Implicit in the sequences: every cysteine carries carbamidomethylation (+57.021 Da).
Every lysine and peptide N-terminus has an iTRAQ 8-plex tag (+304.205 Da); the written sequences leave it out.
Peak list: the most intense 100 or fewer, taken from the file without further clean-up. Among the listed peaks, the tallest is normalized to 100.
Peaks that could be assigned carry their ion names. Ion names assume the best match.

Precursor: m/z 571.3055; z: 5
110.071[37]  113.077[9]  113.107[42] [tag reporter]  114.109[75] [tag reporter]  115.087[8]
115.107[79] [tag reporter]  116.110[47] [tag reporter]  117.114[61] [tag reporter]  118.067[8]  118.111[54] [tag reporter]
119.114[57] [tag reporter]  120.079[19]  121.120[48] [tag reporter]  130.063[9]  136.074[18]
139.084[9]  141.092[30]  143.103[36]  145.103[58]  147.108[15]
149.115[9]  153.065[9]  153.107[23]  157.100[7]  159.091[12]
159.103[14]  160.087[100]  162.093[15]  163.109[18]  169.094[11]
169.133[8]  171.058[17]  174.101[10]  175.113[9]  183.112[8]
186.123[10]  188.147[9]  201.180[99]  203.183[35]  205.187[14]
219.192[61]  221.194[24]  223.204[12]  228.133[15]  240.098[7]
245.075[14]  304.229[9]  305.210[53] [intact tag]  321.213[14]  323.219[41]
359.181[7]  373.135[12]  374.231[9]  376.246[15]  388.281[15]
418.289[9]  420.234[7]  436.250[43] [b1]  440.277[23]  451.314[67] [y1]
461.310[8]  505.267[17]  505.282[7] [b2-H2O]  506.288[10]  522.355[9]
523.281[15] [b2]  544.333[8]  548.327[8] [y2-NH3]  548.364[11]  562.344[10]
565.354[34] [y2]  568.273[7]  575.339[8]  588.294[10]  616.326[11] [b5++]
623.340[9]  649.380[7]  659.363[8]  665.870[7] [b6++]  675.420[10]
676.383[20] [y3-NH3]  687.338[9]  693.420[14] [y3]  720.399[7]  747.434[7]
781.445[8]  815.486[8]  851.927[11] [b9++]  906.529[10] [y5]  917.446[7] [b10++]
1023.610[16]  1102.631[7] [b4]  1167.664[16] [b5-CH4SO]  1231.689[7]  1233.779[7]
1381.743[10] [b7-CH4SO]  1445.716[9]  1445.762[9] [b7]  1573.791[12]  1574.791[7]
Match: MSM[+15.9949]KEVDEQMLNVQNK (high)
PTMs: oxidation on M3 | Formula: C99[13C]21H206N31[15N]3O38S3 | Monoisotopic mass: 2851.5010 Da | Precursor mass error: -3.5 ppm | Share of listed intensity explained: 40% | Cleavages seen: 12 of 15 | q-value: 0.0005 | Stretches of unproven order: M3-K4, E8-Q9, N12-V13

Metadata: Organism: Mus musculus. Sample details: material: cultured fibroblast cells; time: 24 h treatment; medium: DMEM with 10% fetal bovine serum; mixed in run: normal NIH-3T3 and Ras-transformed NIH-3T3 cells treated with vehicle (DMSO), geldanamycin, PU-H71 or pochoxime A. The peptides come from proteins digested with trypsin. What were the spectra measured on? TripleTOF 5600.